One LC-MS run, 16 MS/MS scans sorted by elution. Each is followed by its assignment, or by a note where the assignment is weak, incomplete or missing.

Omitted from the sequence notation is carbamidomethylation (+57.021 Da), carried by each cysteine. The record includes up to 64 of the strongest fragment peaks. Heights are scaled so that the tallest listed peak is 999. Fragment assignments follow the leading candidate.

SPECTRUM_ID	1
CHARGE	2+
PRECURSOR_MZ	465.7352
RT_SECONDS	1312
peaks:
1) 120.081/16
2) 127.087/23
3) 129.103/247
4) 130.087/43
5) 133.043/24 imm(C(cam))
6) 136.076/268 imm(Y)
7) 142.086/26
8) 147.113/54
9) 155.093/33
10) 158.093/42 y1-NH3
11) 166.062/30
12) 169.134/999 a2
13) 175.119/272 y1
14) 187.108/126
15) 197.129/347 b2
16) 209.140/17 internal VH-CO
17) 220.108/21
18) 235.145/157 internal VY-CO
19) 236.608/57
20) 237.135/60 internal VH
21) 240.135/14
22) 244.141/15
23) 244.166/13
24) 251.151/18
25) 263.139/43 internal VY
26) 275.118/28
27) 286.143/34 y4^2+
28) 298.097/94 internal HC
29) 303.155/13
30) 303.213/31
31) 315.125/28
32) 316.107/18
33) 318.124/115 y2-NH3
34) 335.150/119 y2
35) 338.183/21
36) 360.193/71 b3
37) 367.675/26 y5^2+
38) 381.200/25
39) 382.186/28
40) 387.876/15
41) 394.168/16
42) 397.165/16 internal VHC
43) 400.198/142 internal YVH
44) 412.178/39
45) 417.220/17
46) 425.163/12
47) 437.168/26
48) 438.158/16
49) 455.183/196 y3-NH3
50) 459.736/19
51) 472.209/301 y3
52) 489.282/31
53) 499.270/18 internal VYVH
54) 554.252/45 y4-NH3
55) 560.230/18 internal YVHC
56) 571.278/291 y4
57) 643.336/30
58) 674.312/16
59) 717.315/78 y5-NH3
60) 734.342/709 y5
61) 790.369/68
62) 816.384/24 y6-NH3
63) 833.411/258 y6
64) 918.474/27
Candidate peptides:
1) PVYVHCR | confident
Mass error: +1.8 ppm | Source protein: Coenzyme A disulfide reductase, putative (TDE_0153, Q73RD6) | Location: 506-512 | Taxon: Treponema denticola

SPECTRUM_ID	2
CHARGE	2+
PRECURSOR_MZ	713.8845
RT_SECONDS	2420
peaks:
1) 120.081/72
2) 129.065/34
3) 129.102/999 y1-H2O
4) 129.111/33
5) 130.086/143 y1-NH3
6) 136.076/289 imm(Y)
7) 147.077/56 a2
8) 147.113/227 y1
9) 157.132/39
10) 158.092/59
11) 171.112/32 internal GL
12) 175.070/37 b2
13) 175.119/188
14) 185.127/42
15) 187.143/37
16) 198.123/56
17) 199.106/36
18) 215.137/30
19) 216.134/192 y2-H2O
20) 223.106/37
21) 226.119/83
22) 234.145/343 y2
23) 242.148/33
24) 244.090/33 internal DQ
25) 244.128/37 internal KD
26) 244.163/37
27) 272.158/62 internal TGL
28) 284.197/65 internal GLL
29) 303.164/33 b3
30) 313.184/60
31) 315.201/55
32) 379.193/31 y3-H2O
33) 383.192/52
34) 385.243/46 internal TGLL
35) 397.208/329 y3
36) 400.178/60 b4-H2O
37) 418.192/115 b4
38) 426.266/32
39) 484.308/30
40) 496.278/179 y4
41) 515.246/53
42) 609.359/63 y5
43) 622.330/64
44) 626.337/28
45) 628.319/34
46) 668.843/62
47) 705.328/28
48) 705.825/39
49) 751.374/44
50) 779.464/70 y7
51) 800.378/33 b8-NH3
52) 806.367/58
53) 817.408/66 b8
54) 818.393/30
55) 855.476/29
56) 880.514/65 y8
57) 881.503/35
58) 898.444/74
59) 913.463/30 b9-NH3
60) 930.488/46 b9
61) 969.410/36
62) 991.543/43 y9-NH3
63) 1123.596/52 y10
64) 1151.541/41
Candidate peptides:
1) SSKDQTGLLVYSK selected as M+1 | confident
Source protein: Lipoprotein (TDE_0186, Q73RA5) | Location: 284-296 | Taxon: Treponema denticola

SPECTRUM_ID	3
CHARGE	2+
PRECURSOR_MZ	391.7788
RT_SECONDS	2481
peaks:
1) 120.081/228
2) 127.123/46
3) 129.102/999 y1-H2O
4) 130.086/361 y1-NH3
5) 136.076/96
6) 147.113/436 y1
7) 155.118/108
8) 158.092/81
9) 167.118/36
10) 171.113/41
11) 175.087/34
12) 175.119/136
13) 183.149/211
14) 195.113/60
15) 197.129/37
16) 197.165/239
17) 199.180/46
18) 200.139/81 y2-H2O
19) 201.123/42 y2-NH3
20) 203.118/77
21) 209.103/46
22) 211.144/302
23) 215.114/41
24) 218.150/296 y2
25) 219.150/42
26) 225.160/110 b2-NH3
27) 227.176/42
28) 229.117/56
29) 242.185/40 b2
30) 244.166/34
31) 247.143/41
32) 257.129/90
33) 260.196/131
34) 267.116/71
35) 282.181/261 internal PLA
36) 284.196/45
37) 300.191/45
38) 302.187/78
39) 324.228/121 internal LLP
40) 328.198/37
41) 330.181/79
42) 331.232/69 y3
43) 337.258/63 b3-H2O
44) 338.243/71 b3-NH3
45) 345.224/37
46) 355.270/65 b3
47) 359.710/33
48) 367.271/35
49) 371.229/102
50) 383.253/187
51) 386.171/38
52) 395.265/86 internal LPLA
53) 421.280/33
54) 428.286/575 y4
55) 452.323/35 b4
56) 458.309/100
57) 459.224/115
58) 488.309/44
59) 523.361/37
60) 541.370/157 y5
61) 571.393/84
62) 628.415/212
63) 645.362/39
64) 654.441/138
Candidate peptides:
1) KLLPLAK | likely

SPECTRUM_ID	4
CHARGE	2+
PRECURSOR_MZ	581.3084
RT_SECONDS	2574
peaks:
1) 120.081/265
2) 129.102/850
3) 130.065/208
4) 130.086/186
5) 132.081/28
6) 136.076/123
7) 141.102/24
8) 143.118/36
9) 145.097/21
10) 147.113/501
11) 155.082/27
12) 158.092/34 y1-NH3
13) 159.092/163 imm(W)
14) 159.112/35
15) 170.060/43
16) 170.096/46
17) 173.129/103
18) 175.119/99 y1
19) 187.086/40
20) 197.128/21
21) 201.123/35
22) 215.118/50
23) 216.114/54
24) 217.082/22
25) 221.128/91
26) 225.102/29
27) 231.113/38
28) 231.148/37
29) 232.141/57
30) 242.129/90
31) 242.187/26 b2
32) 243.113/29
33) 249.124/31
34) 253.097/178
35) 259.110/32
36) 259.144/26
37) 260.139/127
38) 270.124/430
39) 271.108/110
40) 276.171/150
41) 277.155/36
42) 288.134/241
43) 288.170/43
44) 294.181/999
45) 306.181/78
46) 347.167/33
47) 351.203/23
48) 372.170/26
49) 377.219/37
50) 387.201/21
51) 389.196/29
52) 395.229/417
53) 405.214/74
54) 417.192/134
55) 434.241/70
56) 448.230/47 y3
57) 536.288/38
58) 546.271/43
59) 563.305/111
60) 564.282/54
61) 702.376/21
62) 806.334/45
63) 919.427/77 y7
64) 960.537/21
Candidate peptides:
1) LKLQDDSWR selected as M+1 | unlikely

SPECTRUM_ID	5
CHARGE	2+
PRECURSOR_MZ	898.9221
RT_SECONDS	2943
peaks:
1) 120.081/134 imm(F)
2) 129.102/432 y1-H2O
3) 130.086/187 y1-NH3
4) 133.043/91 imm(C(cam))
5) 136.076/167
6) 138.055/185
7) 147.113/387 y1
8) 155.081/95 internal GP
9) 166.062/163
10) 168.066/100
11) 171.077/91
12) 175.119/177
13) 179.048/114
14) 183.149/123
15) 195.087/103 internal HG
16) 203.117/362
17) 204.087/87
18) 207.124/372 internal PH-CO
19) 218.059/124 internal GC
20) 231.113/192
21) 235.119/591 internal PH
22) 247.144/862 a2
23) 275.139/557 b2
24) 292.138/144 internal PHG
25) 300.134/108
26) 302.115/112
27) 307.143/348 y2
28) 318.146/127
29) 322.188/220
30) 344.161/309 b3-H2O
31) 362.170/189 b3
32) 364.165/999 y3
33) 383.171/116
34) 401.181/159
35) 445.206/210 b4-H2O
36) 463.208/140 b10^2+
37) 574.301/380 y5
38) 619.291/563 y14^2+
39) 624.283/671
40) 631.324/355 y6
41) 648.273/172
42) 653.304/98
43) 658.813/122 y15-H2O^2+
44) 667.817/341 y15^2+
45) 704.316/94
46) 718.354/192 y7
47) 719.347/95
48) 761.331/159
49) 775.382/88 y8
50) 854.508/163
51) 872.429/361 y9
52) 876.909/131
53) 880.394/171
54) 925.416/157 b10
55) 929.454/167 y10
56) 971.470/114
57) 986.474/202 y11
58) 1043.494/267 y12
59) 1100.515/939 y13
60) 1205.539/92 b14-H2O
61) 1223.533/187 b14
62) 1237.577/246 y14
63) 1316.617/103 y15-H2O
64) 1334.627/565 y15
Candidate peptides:
1) [Delta:H(2)C(2)]-TFSTPHGGGGPGSGPIGCK | probable
Mass error: -0.8 ppm | Source protein: Probable glycine dehydrogenase (decarboxylating) subunit 2 (gcvPB, P62031) | Location: 265-283 | Taxon: Treponema denticola

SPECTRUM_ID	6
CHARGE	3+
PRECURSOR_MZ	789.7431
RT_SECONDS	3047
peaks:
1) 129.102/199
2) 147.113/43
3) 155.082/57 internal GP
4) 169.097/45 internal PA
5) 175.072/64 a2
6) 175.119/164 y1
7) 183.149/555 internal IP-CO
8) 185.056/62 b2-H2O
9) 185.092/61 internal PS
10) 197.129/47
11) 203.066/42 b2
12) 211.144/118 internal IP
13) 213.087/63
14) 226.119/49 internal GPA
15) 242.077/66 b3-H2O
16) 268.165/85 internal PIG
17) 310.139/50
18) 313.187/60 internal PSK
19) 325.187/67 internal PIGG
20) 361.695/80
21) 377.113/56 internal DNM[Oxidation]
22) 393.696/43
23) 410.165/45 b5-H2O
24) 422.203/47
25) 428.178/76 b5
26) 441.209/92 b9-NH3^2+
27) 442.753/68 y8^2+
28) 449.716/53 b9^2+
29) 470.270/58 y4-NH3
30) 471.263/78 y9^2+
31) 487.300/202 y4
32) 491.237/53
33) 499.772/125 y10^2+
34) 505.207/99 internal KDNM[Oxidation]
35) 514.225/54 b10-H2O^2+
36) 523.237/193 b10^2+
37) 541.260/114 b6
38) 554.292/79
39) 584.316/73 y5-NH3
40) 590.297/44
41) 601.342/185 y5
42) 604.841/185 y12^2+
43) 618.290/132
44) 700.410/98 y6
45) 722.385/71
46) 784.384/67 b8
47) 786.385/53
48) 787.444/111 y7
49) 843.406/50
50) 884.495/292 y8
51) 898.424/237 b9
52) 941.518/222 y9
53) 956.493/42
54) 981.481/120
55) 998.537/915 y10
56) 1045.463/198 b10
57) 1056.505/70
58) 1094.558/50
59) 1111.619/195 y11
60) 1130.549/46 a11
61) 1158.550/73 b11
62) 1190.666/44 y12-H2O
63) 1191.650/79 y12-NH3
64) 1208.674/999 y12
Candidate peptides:
1) DSGPALKDNM[Oxidation]IPIGGPSVNPSKR selected as M+1 | confident
Source protein: V-type ATP synthase beta chain (atpB, Q73M29) | Location: 95-117 | Taxon: Treponema denticola

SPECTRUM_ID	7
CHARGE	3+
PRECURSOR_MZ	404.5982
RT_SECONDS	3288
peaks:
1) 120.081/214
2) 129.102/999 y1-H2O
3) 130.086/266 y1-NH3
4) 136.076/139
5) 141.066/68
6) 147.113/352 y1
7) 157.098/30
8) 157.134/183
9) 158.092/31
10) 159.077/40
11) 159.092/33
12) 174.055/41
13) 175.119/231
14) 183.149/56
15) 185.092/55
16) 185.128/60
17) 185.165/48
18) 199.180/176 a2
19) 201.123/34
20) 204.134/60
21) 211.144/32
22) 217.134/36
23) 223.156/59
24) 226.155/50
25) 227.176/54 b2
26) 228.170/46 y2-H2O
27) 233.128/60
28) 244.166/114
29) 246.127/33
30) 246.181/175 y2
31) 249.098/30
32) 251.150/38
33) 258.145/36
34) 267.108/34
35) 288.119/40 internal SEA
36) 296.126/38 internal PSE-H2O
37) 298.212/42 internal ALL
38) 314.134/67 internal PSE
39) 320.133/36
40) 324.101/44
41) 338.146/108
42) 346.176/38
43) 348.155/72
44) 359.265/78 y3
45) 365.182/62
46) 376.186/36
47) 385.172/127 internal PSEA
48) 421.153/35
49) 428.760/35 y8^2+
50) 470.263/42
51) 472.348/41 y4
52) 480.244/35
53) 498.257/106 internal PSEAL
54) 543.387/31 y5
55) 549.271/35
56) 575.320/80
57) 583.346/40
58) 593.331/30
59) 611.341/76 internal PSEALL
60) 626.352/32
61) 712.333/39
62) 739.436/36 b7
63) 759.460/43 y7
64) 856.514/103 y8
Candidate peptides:
1) LIKPSEALLVK selected as M+1 | confident
Source protein: Phosphoenolpyruvate-protein phosphotransferase (ptsI, Q73RK4) | Location: 171-181 | Taxon: Treponema denticola

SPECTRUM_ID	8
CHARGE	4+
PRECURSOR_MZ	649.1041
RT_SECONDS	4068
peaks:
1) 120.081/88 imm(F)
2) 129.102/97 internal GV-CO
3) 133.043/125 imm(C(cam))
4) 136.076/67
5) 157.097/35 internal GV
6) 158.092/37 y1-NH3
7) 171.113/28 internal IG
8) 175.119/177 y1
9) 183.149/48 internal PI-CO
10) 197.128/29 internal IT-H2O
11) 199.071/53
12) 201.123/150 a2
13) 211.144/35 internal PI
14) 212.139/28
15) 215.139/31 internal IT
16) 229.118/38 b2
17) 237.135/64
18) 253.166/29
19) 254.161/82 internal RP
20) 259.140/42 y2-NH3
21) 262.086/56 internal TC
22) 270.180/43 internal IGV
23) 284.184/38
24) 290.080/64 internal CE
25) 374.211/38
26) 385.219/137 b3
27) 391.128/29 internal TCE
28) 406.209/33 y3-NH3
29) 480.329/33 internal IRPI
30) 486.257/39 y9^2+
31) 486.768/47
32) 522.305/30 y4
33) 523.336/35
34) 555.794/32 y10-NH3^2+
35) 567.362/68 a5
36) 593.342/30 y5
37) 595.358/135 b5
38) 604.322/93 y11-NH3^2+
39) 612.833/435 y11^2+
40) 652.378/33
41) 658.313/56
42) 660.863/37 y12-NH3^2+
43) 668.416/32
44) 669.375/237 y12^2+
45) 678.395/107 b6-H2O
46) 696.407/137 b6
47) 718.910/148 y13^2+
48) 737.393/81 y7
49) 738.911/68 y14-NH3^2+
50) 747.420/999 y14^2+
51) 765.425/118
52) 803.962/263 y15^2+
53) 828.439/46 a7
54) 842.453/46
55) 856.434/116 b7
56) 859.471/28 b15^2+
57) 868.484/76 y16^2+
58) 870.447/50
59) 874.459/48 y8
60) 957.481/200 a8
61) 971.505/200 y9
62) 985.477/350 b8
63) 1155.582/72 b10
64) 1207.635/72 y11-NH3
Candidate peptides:
1) DIRPITCEIGVLPRPHGSAVFTR selected as M+2 | confident
Source protein: Polyribonucleotide nucleotidyltransferase (pnp, Q73NW1) | Location: 322-344 | Taxon: Treponema denticola

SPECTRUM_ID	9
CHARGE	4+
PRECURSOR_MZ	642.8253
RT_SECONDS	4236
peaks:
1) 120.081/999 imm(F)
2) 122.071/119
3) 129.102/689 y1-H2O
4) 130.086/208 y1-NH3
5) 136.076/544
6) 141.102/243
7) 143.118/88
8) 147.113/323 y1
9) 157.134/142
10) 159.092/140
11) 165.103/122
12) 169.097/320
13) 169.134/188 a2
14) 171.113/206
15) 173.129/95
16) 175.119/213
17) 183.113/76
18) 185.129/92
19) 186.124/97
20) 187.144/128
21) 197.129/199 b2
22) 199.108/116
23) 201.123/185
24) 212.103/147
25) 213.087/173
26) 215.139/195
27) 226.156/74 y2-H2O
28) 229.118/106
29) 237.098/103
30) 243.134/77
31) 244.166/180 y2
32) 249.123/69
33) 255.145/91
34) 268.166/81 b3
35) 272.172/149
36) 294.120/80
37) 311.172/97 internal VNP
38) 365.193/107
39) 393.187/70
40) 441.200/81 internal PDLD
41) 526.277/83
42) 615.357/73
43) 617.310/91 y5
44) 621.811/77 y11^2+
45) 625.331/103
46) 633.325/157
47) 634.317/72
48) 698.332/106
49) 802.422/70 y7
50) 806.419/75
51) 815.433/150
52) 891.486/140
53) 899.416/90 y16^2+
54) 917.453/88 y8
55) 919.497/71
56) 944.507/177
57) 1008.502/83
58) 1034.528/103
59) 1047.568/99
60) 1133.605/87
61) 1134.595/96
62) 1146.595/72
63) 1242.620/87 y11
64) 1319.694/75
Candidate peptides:
1) VPAIGFIAHMDTAPDLDGKCVNPK selected as M+2 | probable
Source protein: Peptidase T (pepT, Q73P74) | Location: 68-91 | Taxon: Treponema denticola

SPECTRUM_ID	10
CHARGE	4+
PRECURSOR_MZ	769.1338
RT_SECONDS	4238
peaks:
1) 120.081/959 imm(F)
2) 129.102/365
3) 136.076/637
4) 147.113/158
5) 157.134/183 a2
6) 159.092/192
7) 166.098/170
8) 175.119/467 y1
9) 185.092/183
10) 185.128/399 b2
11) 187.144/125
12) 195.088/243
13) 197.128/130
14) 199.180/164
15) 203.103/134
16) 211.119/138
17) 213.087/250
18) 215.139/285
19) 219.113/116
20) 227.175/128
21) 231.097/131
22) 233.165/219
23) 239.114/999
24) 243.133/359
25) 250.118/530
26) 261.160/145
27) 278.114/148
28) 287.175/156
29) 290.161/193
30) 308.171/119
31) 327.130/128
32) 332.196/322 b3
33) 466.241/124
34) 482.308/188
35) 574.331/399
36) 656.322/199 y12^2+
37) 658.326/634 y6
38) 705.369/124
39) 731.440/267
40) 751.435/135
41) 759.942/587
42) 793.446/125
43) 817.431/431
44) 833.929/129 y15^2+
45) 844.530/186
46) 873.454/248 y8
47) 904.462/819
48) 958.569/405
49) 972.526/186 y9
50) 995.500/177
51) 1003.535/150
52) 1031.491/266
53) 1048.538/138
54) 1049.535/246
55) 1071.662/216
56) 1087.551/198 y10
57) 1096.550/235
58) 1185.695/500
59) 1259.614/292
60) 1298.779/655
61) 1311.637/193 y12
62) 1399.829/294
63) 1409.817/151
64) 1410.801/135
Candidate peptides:
1) IAFLTEPDSGM[Oxidation]NLELISHDVSKPQNGSR selected as M+2 | probable
Source protein: Glyoxalase family protein (TDE_1716, Q73LZ6) | Location: 40-67 | Taxon: Treponema denticola

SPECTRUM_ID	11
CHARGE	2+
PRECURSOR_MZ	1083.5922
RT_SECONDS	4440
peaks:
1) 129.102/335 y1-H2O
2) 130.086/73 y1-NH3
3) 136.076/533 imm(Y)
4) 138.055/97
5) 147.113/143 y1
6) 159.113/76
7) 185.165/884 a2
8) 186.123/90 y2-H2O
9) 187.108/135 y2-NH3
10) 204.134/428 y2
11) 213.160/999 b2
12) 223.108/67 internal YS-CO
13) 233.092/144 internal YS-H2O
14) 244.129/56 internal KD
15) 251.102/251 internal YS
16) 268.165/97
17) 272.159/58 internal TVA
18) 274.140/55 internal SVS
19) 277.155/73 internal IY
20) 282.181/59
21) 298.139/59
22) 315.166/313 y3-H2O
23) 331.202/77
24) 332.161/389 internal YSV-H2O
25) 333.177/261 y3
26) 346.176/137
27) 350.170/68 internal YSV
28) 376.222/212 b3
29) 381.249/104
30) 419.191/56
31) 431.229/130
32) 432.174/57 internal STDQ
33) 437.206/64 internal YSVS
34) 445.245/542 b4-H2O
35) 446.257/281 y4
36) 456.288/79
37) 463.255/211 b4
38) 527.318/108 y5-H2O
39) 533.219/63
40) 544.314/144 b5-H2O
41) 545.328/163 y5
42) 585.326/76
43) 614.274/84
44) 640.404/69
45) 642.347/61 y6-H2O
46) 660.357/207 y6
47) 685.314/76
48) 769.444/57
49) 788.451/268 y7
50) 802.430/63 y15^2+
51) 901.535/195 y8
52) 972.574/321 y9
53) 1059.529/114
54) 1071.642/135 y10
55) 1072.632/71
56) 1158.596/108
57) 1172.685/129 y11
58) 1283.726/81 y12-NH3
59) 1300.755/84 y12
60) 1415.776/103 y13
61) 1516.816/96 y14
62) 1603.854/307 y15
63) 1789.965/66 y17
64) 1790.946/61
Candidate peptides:
1) VIYSVSTDQTVALKDVIEGK selected as M+1 | confident
Source protein: Lipoprotein, putative (TDE_1072, Q73NT0) | Location: 44-63 | Taxon: Treponema denticola

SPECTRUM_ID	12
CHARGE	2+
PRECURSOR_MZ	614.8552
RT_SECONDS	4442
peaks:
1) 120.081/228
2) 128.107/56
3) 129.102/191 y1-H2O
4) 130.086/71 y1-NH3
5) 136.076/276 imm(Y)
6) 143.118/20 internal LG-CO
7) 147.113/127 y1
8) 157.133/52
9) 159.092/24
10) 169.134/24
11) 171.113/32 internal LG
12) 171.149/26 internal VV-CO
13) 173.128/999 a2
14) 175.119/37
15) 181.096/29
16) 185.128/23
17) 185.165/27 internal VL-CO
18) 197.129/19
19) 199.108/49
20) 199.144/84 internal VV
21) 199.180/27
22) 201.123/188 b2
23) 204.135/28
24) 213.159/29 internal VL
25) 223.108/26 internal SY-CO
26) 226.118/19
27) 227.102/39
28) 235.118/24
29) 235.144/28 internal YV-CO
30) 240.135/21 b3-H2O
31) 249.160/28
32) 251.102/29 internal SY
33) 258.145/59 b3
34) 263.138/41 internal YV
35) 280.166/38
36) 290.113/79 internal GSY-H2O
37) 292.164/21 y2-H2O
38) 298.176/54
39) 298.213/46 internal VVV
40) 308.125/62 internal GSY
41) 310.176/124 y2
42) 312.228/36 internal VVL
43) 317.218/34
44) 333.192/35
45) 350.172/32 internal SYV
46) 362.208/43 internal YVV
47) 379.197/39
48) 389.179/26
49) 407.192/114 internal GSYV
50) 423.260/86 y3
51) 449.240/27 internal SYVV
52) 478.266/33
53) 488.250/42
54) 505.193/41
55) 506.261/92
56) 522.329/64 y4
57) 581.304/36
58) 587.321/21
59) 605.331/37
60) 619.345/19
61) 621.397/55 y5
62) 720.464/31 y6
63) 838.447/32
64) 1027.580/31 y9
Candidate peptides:
1) SLGSYVVVLYK selected as M+1 | confident
Source protein: Antigen, putative (TDE_2242, Q73KH6) | Location: 728-738 | Taxon: Treponema denticola

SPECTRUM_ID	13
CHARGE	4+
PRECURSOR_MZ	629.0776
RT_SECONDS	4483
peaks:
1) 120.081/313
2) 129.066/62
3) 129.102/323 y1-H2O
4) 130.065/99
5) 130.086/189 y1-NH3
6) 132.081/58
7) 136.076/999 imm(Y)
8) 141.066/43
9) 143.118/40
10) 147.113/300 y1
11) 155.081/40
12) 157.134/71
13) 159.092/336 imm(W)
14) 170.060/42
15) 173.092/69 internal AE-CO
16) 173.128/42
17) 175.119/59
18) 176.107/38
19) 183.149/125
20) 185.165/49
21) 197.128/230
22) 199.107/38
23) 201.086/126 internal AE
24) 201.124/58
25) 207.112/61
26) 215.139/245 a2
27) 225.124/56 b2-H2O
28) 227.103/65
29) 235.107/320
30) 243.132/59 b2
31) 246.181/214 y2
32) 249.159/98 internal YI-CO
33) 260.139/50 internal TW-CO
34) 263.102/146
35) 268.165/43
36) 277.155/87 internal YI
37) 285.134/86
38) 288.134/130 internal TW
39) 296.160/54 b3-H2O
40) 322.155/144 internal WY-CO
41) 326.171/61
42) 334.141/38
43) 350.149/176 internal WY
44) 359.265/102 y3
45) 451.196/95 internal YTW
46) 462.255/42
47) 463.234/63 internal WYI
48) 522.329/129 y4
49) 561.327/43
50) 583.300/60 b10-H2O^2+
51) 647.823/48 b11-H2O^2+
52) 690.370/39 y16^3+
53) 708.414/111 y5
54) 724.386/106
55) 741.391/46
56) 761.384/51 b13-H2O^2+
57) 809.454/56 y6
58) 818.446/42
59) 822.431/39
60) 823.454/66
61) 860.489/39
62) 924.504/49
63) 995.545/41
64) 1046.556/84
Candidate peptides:
1) ELAENNKLRDELNYTWYIVK selected as M+2 | likely

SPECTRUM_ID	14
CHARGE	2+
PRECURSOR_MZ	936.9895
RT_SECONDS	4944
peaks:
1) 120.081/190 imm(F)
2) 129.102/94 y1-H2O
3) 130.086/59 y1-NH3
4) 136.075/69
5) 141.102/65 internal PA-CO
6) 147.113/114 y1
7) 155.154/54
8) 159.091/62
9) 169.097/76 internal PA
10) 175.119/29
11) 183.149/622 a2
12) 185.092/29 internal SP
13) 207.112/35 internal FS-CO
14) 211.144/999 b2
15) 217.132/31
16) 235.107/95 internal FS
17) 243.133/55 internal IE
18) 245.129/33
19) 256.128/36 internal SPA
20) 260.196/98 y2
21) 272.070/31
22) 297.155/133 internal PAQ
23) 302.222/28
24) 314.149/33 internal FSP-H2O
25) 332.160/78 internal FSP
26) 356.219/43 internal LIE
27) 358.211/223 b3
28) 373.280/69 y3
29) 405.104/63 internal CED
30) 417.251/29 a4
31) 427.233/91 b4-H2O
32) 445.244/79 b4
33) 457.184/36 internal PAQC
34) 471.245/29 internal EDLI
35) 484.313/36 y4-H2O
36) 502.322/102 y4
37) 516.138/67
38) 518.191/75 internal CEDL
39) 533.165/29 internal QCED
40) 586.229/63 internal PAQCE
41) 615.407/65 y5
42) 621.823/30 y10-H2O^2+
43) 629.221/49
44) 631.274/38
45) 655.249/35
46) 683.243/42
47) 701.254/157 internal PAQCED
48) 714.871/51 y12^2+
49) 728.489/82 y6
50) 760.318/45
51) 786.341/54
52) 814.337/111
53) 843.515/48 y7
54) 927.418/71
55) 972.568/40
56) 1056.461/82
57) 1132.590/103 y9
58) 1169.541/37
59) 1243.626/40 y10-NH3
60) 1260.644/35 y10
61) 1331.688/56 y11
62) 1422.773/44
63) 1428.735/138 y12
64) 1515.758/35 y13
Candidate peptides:
1) [Delta:H(2)C(2)]-LAFSPAQCEDLIELLK | probable
Mass error: -3.1 ppm | Source protein: Uncharacterized protein (TDE_1642, Q73M67) | Location: 181-196 | Taxon: Treponema denticola

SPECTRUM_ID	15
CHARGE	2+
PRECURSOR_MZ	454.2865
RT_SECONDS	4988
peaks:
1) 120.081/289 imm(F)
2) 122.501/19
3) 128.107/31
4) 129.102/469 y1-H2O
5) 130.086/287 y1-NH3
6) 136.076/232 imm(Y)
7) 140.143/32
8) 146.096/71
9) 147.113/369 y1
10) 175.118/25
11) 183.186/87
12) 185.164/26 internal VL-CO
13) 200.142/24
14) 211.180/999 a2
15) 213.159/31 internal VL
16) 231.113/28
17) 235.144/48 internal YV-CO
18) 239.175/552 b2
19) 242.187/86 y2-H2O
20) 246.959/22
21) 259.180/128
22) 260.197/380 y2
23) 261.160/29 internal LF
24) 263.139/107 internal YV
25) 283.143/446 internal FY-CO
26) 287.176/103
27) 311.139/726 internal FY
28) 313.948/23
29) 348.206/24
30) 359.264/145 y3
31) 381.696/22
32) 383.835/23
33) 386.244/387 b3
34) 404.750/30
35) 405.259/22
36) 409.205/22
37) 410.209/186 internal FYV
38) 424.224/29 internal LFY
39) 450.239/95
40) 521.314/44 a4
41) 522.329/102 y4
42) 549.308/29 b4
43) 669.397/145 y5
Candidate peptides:
1) [Delta:H(2)C(2)]-VLFYVLK | probable
Mass error: +0.6 ppm | Source protein: Arginine--tRNA ligase (argS, Q73P28) | Location: 357-363 | Taxon: Treponema denticola

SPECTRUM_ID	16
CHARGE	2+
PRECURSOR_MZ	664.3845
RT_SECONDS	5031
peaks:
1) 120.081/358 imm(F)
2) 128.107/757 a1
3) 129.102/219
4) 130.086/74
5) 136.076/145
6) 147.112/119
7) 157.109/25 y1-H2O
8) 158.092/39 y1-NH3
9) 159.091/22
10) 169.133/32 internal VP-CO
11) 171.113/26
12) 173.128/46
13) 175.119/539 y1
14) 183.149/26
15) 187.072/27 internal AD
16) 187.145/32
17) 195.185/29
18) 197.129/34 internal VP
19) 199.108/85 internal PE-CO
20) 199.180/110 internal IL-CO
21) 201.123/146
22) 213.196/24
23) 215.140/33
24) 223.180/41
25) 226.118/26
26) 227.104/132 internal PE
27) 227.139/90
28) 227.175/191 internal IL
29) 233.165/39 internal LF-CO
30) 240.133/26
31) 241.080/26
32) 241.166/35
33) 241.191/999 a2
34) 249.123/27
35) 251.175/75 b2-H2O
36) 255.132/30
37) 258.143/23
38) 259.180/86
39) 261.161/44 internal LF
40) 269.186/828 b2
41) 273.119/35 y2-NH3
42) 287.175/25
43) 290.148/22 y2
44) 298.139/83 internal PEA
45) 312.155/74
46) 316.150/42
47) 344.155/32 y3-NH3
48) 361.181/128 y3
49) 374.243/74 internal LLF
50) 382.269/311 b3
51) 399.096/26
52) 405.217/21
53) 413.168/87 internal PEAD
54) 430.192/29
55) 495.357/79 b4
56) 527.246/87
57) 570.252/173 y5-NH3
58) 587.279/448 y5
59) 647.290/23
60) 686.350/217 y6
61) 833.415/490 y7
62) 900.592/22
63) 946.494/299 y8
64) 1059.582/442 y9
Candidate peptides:
1) [Acetyl]-LILLFVPEADR | likely

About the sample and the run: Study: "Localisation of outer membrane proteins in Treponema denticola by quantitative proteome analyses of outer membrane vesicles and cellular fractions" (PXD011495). Organism(s): Treponema denticola ATCC 35405. Conditions of this sample: strain: ATCC 35405. The proteins were cleaved with trypsin. The instrument was Q Exactive.